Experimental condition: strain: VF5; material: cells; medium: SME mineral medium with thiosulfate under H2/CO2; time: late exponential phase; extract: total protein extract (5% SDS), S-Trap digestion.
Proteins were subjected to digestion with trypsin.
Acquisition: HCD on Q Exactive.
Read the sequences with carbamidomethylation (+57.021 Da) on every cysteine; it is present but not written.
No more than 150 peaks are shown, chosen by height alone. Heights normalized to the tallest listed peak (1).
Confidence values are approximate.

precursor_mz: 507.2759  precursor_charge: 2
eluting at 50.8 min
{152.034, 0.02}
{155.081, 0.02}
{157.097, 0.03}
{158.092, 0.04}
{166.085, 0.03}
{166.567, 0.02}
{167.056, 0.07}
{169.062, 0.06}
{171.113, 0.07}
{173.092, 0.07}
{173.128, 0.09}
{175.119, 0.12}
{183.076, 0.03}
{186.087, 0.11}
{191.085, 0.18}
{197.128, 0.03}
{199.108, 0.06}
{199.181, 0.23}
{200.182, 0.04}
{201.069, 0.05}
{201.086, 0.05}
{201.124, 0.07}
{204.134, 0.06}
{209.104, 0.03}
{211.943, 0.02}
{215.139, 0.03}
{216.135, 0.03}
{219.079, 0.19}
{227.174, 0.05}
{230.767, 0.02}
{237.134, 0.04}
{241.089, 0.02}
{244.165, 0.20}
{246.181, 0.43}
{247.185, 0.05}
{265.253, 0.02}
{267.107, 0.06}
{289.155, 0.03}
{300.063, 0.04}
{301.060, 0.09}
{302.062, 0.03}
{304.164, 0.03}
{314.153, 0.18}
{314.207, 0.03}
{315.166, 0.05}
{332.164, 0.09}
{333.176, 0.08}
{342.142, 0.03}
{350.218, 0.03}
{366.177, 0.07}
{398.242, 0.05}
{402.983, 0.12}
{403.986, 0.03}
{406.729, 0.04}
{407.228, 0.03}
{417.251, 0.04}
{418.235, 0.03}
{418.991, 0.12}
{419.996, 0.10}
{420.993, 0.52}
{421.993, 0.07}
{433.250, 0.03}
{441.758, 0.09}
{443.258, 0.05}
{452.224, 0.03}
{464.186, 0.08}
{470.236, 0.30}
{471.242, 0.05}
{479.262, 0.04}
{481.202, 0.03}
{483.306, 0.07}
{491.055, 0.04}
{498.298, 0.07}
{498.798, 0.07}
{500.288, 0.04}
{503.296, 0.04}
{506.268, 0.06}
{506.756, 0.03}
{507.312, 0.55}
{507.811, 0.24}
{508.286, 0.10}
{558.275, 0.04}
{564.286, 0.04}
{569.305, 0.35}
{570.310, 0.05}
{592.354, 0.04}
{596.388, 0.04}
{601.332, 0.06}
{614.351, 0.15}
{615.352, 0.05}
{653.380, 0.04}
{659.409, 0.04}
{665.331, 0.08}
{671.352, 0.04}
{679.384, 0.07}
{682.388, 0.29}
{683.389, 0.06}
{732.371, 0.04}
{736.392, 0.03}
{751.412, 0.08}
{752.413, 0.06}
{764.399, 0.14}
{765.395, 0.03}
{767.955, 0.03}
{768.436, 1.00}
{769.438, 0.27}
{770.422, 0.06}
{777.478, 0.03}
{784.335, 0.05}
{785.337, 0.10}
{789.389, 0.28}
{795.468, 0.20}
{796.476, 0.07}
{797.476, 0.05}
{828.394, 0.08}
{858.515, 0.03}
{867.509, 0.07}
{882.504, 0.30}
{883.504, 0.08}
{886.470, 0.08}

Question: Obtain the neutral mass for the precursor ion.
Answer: 1012.537 Da, from (m/z − 1.00728) × 2.

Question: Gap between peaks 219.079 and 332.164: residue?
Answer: The spacing of 113.085 matches leucine or isoleucine (L/I), whose residue mass is 113.084.

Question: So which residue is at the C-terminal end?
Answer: Lysine (K)

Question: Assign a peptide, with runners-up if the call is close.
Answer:
1) MSLIVHEGK (99%)

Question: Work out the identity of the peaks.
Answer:
m/z 191.09: a2
m/z 201.07: b2-H2O
m/z 204.13: y2
m/z 219.08: b2
m/z 314.15: b3-H2O
m/z 314.21: internal SLI
m/z 315.17: y3-H2O
m/z 332.16: b3
m/z 333.18: y3
m/z 350.22: internal IVH
m/z 366.18: internal VHE
m/z 398.24: y7^2
m/z 441.76: y8^2
m/z 452.22: y4-H2O
m/z 470.24: y4
m/z 471.24: y4 isotope
m/z 479.26: internal IVHE
m/z 569.31: y5
m/z 570.31: y5 isotope
m/z 682.39: y6
m/z 683.39: y6 isotope
m/z 795.47: y7
m/z 796.48: y7 isotope
m/z 797.48: y7 2nd isotope
m/z 882.50: y8
m/z 883.50: y8 isotope

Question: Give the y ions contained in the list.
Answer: y2, y3, y4, y5, y6, y7 and y8.

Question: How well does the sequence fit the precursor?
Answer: From the calculated m/z, 507.2761, an error of -0.3 ppm follows.

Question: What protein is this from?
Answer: 2-amino-3,7-dideoxy-D-threo-hept-6-ulosonate synthase (aroA', O67506), residues 246 to 254.